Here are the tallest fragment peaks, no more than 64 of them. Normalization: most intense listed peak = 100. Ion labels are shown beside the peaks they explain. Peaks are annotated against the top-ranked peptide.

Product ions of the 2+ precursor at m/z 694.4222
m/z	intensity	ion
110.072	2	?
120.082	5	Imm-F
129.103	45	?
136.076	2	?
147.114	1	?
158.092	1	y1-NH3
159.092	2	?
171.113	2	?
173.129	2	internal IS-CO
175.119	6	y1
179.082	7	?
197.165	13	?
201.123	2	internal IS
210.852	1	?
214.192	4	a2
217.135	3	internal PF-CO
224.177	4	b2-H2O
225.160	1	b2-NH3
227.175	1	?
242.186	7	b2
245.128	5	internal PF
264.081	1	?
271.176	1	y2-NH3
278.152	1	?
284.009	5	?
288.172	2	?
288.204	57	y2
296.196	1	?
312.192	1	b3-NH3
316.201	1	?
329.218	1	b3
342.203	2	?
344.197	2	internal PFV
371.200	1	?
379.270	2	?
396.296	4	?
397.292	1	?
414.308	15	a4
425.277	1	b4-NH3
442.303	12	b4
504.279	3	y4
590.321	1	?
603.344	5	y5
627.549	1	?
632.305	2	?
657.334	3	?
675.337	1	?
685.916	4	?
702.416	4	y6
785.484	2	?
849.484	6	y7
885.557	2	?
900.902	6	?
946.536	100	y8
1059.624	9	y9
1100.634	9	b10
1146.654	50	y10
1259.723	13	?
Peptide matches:
#1 KISLPFVVTDLR [99%]
Formula: C65H110N16O17 | Monoisotopic mass: 1386.8235 Da | Precursor error: +4.6 ppm | Matched intensity: 70% | Cleavages seen: 9 of 11 | Source protein: DDB1- and CUL4-associated factor 15 (DCAF15, Q66K64) | Protein positions: 412-423 | Species: Homo sapiens | Order not fixed by the main ion series: K1-I2, T9-D10

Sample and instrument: The origin of the sample is Homo sapiens. Fragmentation: HCD.